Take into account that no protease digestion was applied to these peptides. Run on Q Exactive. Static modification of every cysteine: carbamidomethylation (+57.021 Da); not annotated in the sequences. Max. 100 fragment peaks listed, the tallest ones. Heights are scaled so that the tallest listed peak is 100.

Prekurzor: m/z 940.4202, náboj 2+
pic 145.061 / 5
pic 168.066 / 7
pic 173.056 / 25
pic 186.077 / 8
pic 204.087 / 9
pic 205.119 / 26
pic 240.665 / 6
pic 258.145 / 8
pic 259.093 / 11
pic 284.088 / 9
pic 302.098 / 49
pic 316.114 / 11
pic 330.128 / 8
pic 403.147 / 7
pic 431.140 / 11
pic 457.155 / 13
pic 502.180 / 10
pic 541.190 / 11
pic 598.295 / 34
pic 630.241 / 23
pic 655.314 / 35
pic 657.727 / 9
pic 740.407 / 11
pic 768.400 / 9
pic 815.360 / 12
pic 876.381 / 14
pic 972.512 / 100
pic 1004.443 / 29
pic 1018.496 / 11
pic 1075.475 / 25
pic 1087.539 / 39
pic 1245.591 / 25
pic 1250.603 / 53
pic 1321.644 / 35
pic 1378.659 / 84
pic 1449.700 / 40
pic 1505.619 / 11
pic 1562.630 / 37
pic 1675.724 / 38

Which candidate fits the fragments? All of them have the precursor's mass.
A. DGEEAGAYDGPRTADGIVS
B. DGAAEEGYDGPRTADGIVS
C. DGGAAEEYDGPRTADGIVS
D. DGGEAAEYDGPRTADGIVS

A, DGEEAGAYDGPRTADGIVS.

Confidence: 99%
Annotated peaks: 145.061 [a2+] | 173.056 [b2+] | 205.119 [y2+] | 259.093 [int EE] | 284.088 [b3-H2O+] | 302.098 [b3+] | 316.114 [int GEE] | 330.128 [int EEA] | 403.147 [a4+] | 431.140 [b4+] | 502.180 [b5+] | 541.190 [b6-H2O+] | 598.295 [int PRTADG] | 630.241 [b7+] | 972.512 [y10+] | 1087.539 [y11+] | 1250.603 [y12+] | 1321.644 [y13+] | 1378.659 [y14+] | 1449.700 [y15+] | 1505.619 [b15+] | 1562.630 [b16+] | 1675.724 [b17+]